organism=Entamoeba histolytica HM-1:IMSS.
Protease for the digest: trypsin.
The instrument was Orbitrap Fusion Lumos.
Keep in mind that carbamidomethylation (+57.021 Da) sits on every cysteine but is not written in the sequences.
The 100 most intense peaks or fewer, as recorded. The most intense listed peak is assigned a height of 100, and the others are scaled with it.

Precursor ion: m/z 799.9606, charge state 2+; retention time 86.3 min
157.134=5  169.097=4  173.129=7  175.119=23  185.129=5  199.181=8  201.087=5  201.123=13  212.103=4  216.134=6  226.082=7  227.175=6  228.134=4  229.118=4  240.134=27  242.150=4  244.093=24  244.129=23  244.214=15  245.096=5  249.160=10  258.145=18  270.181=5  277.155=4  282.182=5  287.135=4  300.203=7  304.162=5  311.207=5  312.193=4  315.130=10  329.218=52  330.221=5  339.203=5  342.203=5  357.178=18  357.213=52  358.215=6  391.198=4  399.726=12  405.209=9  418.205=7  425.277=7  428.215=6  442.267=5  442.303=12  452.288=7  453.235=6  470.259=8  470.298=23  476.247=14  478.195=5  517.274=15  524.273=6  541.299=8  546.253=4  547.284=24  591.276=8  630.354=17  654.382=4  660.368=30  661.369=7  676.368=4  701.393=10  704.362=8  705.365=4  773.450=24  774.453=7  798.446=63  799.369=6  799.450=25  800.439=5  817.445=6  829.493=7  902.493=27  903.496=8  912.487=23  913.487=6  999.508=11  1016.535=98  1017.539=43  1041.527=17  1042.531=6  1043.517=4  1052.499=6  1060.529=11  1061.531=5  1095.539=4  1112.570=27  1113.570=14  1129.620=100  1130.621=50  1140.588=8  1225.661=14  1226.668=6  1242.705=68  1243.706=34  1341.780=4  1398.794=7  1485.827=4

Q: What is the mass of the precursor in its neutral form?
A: 1597.907 Da, where the mass equals 2 times (m/z − 1.00728).

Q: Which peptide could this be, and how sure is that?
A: {"LSGVIINEILAATER": "99%"}

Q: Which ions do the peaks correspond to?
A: y1 = 175.119 | y2 = 304.162 | y3 = 405.209 | y4 = 476.247 | y5 = 547.284 | y6 = 660.368 | y7 = 773.450 | y8 = 902.493 | y9 = 1016.535 | y10 = 1129.620 | y11 = 1242.705 | y12 = 1341.780 | y13 = 1398.794 | y14 = 1485.827 | b2 = 201.123 | b3 = 258.145 | b4 = 357.213 | b5 = 470.298 | y2-NH3 = 287.135 | y9-NH3 = 999.508 | b3-H2O = 240.134 | b4-H2O = 339.203 | b5-H2O = 452.288 | a2 = 173.129 | a4 = 329.218 | a5 = 442.303 | internal LA-CO = 157.134 | internal LA = 185.129 | internal II-CO = 199.181 | internal NE-H2O = 226.082 | internal II = 227.175 | internal IN = 228.134 | internal NE = 244.093 | internal SGV = 244.129 | internal GVI = 270.181 | internal INE = 357.178 | internal IINE = 470.259 | internal NE 13C = 245.096 | a4 13C = 330.221 | b4 13C = 358.215 | y6 13C = 661.369 | y7 13C = 774.453 | y8 13C = 903.496 | y9 13C = 1017.539 | y10 13C = 1130.621 | y11 13C = 1243.706
Probable co-eluting peptide: LYNEALLQDLLAENPAIVNER/3 at m/z 800.09, with b2 = 277.155 | b3 = 391.198 | y3 = 418.205 | y4 = 517.274 | b5 = 591.276 | y5 = 630.354 | y6 = 701.393 | b6 = 704.362 | y7 = 798.446 | b7 = 817.445 | y8 = 912.487 | y9 = 1041.527 | b9 = 1060.529 | y10 = 1112.570 | y11 = 1225.661